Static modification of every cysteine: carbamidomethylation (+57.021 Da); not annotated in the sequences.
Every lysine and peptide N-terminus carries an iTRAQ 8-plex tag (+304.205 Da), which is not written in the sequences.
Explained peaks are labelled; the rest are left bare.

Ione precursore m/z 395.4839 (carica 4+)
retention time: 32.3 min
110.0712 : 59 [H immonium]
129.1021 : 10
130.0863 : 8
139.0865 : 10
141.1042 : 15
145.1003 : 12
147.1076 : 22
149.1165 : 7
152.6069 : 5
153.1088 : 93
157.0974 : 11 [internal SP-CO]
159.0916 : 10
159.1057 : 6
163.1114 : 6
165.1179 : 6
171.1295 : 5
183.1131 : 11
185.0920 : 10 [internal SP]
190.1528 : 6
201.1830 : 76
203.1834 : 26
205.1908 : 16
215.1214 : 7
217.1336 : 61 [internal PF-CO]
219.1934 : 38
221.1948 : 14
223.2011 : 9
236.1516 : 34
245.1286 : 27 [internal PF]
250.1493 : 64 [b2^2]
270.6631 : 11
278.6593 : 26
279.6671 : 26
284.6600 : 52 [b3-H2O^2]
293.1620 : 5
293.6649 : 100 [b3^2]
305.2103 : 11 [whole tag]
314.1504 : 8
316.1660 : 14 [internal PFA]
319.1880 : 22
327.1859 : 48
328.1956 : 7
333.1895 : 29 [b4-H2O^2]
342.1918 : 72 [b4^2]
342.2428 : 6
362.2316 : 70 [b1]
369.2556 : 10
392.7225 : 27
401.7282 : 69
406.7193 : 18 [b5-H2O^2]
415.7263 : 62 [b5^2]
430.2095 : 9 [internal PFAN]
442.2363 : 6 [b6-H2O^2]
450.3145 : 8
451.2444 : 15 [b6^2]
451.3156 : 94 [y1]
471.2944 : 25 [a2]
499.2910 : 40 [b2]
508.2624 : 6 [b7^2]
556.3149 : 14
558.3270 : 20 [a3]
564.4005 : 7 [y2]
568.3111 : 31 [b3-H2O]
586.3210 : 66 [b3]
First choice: GHSPFANLK - 99%
Formula: C58[13C]14H115N19[15N]2O18
Theoretical neutral mass: 1577.9139 Da
Precursor mass error: -4.7 ppm
Share of listed intensity explained: 57%
Cleavages seen: 8 of 8
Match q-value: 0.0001
Stretches of unproven order: none

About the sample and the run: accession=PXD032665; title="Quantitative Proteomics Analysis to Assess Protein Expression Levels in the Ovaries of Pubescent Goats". Taxon: Capra hircus. The sample: strain: Anhui white goat; material: ovary; itraq mix: prepubertal and pubertal ovaries. Proteins were proteolysed with trypsin. Note that the instrument was Q Exactive HF.